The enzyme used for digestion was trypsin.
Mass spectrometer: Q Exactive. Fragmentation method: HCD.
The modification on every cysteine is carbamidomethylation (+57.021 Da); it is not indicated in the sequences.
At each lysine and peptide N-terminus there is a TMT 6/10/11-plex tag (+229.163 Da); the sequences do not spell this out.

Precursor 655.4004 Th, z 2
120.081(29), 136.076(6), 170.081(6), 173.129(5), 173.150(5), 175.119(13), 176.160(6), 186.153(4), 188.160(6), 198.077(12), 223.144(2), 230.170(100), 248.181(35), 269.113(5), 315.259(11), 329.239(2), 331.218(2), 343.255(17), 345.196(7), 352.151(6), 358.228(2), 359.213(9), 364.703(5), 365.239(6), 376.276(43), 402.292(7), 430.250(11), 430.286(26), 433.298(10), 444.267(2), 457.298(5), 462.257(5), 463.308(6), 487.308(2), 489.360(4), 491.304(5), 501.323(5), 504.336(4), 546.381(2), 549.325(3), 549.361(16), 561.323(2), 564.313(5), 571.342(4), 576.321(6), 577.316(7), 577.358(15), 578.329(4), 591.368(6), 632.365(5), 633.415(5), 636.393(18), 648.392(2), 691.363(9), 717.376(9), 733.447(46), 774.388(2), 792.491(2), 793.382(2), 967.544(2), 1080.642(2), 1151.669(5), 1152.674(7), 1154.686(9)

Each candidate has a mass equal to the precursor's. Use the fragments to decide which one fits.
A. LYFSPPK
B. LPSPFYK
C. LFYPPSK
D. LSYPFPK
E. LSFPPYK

Answer: E (LSFPPYK). Number of matched b and y ions: 3 for A, 3 for B, 4 for C, 4 for D and 7 for E.

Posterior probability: 0.90
Peak identities: 120.081 is immonium F | 136.076 is immonium Y | 230.170 is cleaved tag | 315.259 is a1+ | 343.255 is b1+ | 376.276 is y1+ | 402.292 is a2+ | 430.286 is b2+ | 549.361 is a3+ | 577.358 is b3+ | 636.393 is y3+ | 733.447 is y4+ | 967.544 is y6+